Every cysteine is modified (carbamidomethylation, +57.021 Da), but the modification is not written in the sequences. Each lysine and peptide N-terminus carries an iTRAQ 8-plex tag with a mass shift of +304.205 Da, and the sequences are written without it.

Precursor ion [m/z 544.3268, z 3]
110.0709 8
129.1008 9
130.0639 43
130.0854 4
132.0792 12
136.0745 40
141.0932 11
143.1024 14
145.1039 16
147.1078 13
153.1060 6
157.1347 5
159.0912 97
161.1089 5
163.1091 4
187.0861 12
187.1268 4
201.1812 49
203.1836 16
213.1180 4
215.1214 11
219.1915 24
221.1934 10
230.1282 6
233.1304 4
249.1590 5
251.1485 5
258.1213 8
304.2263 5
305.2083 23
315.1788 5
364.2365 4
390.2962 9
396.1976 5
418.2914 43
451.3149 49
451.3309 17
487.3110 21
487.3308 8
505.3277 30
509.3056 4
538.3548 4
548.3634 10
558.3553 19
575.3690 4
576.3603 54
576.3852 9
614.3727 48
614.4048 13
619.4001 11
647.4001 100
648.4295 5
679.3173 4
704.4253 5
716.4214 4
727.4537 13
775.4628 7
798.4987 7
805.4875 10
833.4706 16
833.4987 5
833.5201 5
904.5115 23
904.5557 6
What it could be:
#1 LSAAWALYK, probability 99%
Modified residues: only the fixed ones
Theoretical neutral mass: 1629.9704 Da
Error: -7.2 ppm
Explained intensity: 60%
Cleavages seen: 8 of 8
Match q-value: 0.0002
Observed mass: 1629.959 Da
Annotated peaks:
* 451.3149 = y1 +K
* 614.3727 = y2 +Y
* 727.4537 = y3 +L
* 364.2365 = y3++
* 798.4987 = y4 +A
* 418.2914 = b1 +L
* 505.3277 = b2 +S
* 576.3603 = b3 +A
* 647.4001 = b4 +A
* 833.4706 = b5 +W
* 904.5115 = b6 +A
* 487.3110 = b2-H2O
* 558.3553 = b3-H2O
* 390.2962 = a1
* 548.3634 = a3
* 619.4001 = a4
* 230.1282 = internal AW-CO
* 258.1213 = internal AW
* 136.0745 = imm Y
* 159.0912 = imm W
* 305.2083 = cleaved tag

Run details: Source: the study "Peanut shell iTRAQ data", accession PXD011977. Organism: Arachis hypogaea. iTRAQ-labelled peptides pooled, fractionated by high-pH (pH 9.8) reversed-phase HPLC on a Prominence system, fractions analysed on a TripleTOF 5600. Conditions of this sample: run type: fraction series; material: shell; extract: high-pH reversed-phase peptide fraction; itraq channels: mixed treatment conditions. The digesting enzyme was trypsin. The mass spectrometer used for acquisition was TripleTOF 5600.